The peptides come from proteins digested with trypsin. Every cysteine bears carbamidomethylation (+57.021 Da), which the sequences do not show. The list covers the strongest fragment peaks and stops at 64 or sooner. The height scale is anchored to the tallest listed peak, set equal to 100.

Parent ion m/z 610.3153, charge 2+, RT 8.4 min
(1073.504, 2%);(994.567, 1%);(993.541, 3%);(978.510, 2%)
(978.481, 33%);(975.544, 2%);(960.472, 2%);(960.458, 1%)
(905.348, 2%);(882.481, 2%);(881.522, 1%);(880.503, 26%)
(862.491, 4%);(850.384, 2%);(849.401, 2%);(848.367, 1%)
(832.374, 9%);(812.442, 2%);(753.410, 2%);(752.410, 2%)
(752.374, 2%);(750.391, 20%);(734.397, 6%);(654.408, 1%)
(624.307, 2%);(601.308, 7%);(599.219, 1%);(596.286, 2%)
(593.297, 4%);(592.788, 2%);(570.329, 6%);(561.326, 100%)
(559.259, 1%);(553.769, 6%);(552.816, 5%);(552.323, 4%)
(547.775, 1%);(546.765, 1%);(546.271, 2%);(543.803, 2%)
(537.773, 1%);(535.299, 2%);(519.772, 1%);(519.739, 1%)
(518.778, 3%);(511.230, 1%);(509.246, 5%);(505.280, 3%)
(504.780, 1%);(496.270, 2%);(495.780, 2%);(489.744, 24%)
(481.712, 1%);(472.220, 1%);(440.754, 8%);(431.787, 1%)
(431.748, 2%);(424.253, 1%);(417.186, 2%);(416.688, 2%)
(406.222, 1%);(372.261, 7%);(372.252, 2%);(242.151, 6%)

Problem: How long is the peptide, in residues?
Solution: The peptide has 10 residues.

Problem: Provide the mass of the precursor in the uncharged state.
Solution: The calculation (m/z − 1.00728) × 2 returns 1218.616 Da.

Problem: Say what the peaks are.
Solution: y3 +PKK = 372.261, y5 +GS(ph) = 596.286, y6 +R = 752.374, y8 +PE = 978.481, y8++ = 489.744, y9++ +Q = 553.769, b2 +LQ = 242.151, b7 = 848.367, b9 +PK = 1073.504, y6-H3PO4 = 654.408, y8-H3PO4 = 880.503, y8-H2O = 960.472, y8-H3PO4++ = 440.754, y9-H3PO4++ = 504.780, b7-H3PO4 = 750.391, b9-H3PO4 = 975.544, precursor-H3PO4++ = 561.326, precursor-H2O++ = 601.308

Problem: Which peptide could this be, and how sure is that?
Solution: LQPERGS(ph)PKK
ID confidence: near certain, 99%

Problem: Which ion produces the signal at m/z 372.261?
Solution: The ion observed at m/z 372.261 is y3. It represents the last 3 residues (PKK), charge 1+.